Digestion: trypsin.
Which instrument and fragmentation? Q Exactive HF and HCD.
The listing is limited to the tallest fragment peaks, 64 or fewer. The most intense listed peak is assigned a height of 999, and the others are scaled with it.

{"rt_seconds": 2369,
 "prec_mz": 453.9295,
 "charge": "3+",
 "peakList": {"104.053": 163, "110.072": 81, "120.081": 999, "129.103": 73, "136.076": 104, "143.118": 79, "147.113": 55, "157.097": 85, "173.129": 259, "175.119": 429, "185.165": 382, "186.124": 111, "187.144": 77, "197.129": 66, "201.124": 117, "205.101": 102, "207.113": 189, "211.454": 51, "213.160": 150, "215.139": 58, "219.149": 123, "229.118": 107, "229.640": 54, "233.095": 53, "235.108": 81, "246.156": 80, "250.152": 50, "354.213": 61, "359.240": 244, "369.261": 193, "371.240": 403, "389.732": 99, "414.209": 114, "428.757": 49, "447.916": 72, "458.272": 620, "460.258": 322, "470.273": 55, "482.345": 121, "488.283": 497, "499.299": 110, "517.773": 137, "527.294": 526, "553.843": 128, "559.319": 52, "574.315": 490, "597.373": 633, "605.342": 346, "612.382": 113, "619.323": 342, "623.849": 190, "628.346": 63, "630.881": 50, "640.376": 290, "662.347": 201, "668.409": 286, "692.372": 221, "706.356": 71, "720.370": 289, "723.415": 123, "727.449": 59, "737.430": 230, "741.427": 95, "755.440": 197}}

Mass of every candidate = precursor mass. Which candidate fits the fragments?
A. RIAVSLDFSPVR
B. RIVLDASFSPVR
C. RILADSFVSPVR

RIVLDASFSPVR, labeled B. Matched ions (b and y): 8 for A, 12 for B and 5 for C.

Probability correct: 99%
Annotation: 120.081 = immonium F; 175.119 = y1; 186.124 = y3^2+; 229.640 = y4^2+; 354.213 = y3-NH3; 369.261 = b3; 371.240 = y3; 458.272 = y4; 482.345 = b4; 597.373 = b5; 605.342 = y5; 668.409 = b6; 692.372 = y6; 727.449 = a7; 737.430 = b7-H2O; 755.440 = b7